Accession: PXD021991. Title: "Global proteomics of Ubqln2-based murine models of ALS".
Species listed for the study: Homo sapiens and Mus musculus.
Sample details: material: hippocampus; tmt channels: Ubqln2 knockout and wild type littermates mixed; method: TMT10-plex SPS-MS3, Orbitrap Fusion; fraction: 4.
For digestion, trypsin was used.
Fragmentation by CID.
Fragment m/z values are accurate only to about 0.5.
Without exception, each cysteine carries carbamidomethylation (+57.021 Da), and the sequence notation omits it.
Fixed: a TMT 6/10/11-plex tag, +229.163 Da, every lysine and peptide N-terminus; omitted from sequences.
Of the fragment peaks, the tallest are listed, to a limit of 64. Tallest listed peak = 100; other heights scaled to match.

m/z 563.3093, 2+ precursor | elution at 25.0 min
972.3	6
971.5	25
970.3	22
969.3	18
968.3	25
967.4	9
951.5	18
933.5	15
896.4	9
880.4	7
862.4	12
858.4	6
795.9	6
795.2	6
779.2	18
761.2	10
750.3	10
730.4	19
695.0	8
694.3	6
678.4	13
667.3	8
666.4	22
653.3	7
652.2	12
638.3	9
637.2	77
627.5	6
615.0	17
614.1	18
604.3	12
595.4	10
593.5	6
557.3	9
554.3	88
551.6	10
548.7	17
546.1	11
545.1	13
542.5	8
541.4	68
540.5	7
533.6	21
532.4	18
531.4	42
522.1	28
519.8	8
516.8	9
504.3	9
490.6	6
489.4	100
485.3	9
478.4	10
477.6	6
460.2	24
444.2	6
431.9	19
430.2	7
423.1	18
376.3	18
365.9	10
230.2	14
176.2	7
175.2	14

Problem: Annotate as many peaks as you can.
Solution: {"175.2": "y1", "430.2": "y4-H2O", "460.2": "b2", "531.4": "b3", "532.4": "b3 iso1", "554.3": "precursor-H2O(2+)", "595.4": "y5", "666.4": "y6", "667.3": "y6 iso1", "678.4": "b4", "795.2": "y7", "862.4": "b6-H2O", "880.4": "b6", "933.5": "b7-H2O", "951.5": "b7"}

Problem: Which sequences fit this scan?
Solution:
1. TEAFTTAR (prob. 99%)